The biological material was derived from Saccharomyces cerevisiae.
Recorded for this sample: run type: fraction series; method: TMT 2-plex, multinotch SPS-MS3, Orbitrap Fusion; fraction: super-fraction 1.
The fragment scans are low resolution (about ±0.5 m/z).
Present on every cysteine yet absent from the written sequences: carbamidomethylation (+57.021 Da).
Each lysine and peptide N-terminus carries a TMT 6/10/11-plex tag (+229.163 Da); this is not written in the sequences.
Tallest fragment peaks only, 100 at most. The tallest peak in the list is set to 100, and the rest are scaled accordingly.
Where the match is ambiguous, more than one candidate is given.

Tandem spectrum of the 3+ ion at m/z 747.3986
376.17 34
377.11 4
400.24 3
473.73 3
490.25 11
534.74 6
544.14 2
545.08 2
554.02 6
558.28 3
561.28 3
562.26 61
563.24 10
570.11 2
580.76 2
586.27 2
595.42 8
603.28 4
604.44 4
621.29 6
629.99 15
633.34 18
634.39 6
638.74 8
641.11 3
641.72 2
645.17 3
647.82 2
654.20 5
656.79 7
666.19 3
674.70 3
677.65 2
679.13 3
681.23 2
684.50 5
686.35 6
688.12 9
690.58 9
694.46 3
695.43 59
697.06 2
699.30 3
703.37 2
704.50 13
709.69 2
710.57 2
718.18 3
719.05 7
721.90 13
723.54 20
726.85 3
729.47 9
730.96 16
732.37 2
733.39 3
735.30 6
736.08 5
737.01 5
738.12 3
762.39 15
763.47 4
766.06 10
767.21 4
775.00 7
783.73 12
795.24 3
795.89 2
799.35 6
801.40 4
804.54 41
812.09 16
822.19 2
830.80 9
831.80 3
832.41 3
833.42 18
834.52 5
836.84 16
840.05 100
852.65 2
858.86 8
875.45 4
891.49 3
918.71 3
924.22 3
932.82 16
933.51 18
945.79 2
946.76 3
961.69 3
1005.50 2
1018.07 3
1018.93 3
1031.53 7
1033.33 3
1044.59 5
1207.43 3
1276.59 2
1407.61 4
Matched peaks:
mz,ion
376.17,y1
562.26,y2
633.34,y3
762.39,y4
833.42,y5
400.24,b2
891.49,b6
1005.50,b7
647.82,b10++
1407.61,b11
704.50,b11++
804.54,b13++
840.05,b14++
932.82,b15++
595.42,b9-H2O++
1276.59,b10-H2O
695.43,b11-H2O++
730.96,b12-H2O++
830.80,b14-H2O++
377.11,y1 iso1
563.24,y2 iso1
634.39,y3 iso1
763.47,y4 iso1
834.52,y5 iso1
Shortlist:
1. AVCMLSNTTSIAEAWK 99%
Mods: only the fixed ones
Molecular formula: C92[13C]8H164N22[15N]2O29S2
Theoretical neutral mass: 2239.1747 Da
Mass error: -0.3 ppm
Share of listed intensity explained: 54%
Bonds covered: 9 of 15
Protein: Tubulin alpha-1 chain (TUB1, P09733)
Protein's organism: Saccharomyces cerevisiae
Measured neutral mass: 2239.174 Da
Order not shown by the fragments: A1-V2, C3-S6, T8-S10